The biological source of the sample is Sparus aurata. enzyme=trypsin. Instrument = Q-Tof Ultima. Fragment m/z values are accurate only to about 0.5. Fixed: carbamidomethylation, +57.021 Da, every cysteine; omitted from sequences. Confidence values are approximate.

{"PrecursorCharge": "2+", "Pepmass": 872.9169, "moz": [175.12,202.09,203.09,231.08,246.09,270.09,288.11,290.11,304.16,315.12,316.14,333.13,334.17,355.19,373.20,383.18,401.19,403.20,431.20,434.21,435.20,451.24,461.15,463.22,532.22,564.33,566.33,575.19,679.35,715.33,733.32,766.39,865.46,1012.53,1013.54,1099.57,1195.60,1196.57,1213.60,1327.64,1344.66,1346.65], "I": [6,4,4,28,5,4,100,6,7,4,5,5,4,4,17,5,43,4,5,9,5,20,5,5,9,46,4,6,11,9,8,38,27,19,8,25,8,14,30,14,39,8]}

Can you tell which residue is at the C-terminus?
Residue: arginine (R).

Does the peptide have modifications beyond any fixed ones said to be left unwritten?
Yes, report dimethylation on the N-terminus.

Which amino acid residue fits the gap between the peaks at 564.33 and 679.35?
It works out to 115.02, which fits aspartate (D) (residue mass 115.03).

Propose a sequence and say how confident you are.
[Dimethyl]-AMGIMNSFVSDIFER (fairly confident, 90%)

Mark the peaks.
175.12 (y_1) | 304.16 (y_2) | 451.24 (y_3) | 564.33 (y_4) | 679.35 (y_5) | 766.39 (y_6) | 865.46 (y_7) | 1012.53 (y_8) | 1099.57 (y_9) | 1213.60 (y_10) | 1344.66 (y_11) | 231.08 (b_2) | 288.11 (b_3) | 401.19 (b_4) | 532.22 (b_5) | 733.32 (b_7) | 434.21 (y_3-NH3) | 1195.60 (y_10-H2O) | 1196.57 (y_10-NH3) | 1327.64 (y_11-NH3) | 270.09 (b_3-H2O) | 383.18 (b_4-H2O) | 715.33 (b_7-H2O) | 203.09 (a_2) | 373.20 (a_4) | 1013.54 (y_8 13C)

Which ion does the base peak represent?
m/z 288.11 = b_3; the first 3 residues (AMG), charge 1+.

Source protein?
H2B clustered histone 8 (H2BC1, A0A671VBU1), residues 55 to 69; it is shared, with other genes numbering 13.